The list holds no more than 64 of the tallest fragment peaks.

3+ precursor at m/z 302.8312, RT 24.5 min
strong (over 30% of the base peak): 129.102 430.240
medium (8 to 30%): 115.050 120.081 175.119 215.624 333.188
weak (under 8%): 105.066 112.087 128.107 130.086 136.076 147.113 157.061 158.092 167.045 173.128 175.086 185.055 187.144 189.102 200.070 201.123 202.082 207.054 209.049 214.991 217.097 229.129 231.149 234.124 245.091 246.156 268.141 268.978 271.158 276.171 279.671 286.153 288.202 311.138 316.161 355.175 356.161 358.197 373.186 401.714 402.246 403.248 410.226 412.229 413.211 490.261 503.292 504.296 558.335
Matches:
1) SNFKPSAR, probability 99%
Chemical formula: C39H63N13O12
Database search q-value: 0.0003
Neutral mass: 905.472 Da
Residues the ladder does not order: none
Fragment ions: 112.09 immonium R-NH3; 120.08 immonium F; 158.09 y1-NH3; 175.12 y1; 185.06 b2-NH3; 202.08 b2; 215.62 y4^2; 229.13 y2-NH3; 246.16 y2; 271.16 y5-NH3^2; 276.17 FK internal; 279.67 y5^2; 316.16 y3-NH3; 333.19 y3; 401.71 y7-NH3^2; 410.23 y7^2; 412.23 y4-H2O; 413.21 y4-NH3; 430.24 y4; 558.34 y5

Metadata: Proteins were cut into peptides with trypsin. The instrument was Q Exactive HF.